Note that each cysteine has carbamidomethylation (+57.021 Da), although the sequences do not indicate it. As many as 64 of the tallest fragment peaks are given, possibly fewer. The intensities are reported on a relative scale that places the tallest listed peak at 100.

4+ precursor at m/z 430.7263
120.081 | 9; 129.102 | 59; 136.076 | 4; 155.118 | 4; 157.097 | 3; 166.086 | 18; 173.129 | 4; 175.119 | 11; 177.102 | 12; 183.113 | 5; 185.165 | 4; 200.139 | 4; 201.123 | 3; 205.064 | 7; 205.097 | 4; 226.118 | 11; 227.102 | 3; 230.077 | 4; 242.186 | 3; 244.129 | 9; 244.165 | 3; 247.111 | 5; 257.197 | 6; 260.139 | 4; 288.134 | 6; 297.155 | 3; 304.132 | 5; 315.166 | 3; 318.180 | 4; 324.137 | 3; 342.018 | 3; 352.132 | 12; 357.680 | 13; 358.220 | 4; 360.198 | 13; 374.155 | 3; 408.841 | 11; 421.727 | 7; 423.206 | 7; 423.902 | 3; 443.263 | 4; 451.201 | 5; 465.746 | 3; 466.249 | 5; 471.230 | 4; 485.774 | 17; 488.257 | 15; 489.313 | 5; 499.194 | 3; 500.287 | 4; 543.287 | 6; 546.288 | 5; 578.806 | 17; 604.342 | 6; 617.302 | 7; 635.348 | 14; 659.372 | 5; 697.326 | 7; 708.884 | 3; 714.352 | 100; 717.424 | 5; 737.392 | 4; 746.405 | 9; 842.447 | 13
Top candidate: VM(+15.99)GFLADKKPEQGQR
Confidence in the match: secure
Could also be: n/a
Molecular formula: C74H122N22O23S | Monoisotopic mass: 1718.8774 Da | Precursor error: -0.8 ppm | Share of listed intensity explained: 63% | Backbone bonds with an ion: 12 of 14 | Taxon: Homo sapiens | Precursor neutral mass: 1718.876 Da | Order taken from the database: V1-M2, G13-Q14
Ions assigned: 175.119 y1, 360.198 y3, 488.257 y4, 617.302 y5, 714.352 y6, 357.680 y6^2, 842.447 y7, 421.727 y7^2, 485.774 y8^2, 543.287 y9^2, 578.806 y10^2, 635.348 y11^2, 423.902 y11^3, 708.884 y12^2, 737.392 y13^2, 247.111 b2, 304.132 b3, 451.201 b4, 471.230 y4-NH3, 697.326 y6-NH3, 183.113 b2-CH4SO, 500.287 b5-CH4SO, 423.206 a4, 177.102 internal-GF-CO, 205.064 internal-M(+15.99)G, 205.097 internal-GF, 227.102 internal-PE, 244.129 internal-DK, 257.197 internal-KK, 315.166 internal-ADK, 318.180 internal-GFL, 352.132 internal-M(+15.99)GF, 443.263 internal-ADKK, 120.081 imm. F

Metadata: The origin of the sample is Homo sapiens. The sample: clinical group: histologically normal; time: fetal; material: testis; extract: basic reversed-phase peptide fractionation; method: basic reversed-phase fractionation, LTQ Orbitrap Elite; fraction: 22. Cleavage enzyme: trypsin. Acquired with HCD fragmentation.